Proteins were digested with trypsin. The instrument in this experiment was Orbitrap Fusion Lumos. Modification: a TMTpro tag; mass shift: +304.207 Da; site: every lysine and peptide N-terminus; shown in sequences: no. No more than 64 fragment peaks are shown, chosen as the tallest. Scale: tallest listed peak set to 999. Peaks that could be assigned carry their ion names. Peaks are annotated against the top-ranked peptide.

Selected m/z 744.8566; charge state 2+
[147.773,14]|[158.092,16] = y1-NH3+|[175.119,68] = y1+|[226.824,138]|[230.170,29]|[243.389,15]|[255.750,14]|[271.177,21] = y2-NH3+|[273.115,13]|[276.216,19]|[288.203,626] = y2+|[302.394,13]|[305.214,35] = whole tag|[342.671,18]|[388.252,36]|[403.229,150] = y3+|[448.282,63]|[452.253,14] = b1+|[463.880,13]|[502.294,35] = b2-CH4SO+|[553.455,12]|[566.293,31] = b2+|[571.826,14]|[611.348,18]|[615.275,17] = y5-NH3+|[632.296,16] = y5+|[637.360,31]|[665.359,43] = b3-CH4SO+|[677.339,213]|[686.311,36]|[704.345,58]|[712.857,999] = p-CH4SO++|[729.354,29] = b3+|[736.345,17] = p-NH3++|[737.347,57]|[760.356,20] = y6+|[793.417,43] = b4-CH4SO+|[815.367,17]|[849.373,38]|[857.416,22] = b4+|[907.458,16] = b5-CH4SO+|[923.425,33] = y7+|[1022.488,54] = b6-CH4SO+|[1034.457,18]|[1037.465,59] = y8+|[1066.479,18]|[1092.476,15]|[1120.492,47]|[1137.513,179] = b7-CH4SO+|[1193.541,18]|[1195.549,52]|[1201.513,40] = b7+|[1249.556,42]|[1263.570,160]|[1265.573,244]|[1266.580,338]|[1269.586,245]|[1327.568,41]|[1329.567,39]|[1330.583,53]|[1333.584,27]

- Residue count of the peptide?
  Its length is 9 residues.

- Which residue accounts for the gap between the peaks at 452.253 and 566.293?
  Taking the difference yields 114.040, in agreement with asparagine (N), residue mass 114.043.

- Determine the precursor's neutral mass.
  1487.699 Da; that is (m/z − 1.00728) times 2.

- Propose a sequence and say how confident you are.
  {"M[+15.9949]NYQNDDLR": "99%"}

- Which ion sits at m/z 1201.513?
  You are looking at b7+ at m/z 1201.513, which corresponds to the first 7 residues (MNYQNDD), charge 1+.

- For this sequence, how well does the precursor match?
  Computed m/z 744.8572, giving -0.9 ppm error.

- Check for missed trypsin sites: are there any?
  No site was missed.